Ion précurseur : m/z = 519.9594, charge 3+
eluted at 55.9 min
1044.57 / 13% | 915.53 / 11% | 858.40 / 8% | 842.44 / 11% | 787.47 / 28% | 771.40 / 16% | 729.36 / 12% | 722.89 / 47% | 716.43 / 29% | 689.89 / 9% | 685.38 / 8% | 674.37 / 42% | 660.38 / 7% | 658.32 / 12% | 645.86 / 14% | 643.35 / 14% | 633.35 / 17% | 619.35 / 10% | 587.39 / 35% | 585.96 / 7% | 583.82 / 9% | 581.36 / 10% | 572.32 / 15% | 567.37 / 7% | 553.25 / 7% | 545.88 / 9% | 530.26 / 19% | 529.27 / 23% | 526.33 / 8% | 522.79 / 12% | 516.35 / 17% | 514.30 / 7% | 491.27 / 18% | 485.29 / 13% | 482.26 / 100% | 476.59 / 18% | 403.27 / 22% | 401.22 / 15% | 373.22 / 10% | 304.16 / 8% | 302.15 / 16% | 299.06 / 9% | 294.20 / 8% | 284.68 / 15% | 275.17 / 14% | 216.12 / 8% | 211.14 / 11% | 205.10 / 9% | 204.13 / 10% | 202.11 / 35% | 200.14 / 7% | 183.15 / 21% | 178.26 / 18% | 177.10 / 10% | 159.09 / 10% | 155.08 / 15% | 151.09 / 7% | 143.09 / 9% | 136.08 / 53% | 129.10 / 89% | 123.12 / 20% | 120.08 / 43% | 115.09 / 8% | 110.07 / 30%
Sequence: LPGFVEQAEALKAKG (very high)
Modified residues: none
Molecular formula: C71H116N18O21
Share of listed intensity explained: 53%
Organism: Homo sapiens
Precursor neutral mass: 1556.856 Da
Residues whose order the peaks leave open: K14-G15
Interpreted peaks: 120.08 = imm F, 183.15 = a2, 204.13 = y2, 211.14 = b2, 275.17 = y3, 294.20 = y6++, 302.15 = internal PGF, 304.16 = internal GFV, 401.22 = internal PGFV, 403.27 = y4, 482.26 = y14+++, 514.30 = b5, 516.35 = y5, 522.79 = y10++, 530.26 = internal PGFVE, 572.32 = y11++, 587.39 = y6, 633.35 = b12-H2O++, 643.35 = b6, 645.86 = y12++, 658.32 = internal PGFVEQ, 674.37 = y13++, 716.43 = y7, 722.89 = y14++, 771.40 = b7, 787.47 = y8, 842.44 = b8, 915.53 = y9, 1044.57 = y10

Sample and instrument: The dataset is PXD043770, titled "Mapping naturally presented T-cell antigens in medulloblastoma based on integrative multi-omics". The sample is from Homo sapiens. Experimental condition: material: brain tumor tissue; clinical group: medulloblastoma; extract: HLA class II immunoprecipitation (Tü39 and L243). Take into account that no protease digestion was applied to these peptides. MS2 spectra: HCD, acquired on Orbitrap Fusion Lumos.